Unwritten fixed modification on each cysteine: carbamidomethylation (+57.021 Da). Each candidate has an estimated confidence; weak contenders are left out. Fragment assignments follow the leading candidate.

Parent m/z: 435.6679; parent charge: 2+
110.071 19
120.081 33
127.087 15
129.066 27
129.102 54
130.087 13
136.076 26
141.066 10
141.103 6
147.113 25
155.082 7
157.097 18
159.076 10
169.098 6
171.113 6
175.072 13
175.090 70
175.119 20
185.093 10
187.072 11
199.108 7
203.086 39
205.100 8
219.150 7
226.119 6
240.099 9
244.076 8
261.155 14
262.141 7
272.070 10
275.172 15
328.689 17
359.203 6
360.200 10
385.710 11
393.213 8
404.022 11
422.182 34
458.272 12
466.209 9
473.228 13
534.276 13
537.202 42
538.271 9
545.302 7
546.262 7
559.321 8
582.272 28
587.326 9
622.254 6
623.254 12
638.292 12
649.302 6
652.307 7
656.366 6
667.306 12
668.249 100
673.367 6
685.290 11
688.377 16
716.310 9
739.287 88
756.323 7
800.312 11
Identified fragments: a(2) at 175.090 | y(1) at 175.119 | b(2) at 203.086 | y(3) at 422.182 | y(5) at 668.249 | y(6) at 739.287
Hits:
#1 MAMDSCR | 0.95
Monoisotopic mass: 869.3194 Da
Intensity explained: 32%
Cleavages seen: 4 of 6
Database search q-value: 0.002
Protein's organism: Mus musculus
Peptide ends: one end was not made by the enzyme
Order not shown by the fragments: M3-D4, S5-C6

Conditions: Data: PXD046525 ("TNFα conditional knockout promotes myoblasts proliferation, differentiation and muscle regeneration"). The sample comes from Mus musculus. Experimental condition: material: primary myoblasts; genotype: floxed control (Tnf flox); time: 2 days differentiation; extract: nuclear protein fraction. The proteins underwent trypsin digestion. The fragmentation method was HCD, and the measurements were made on Orbitrap Exploris 480.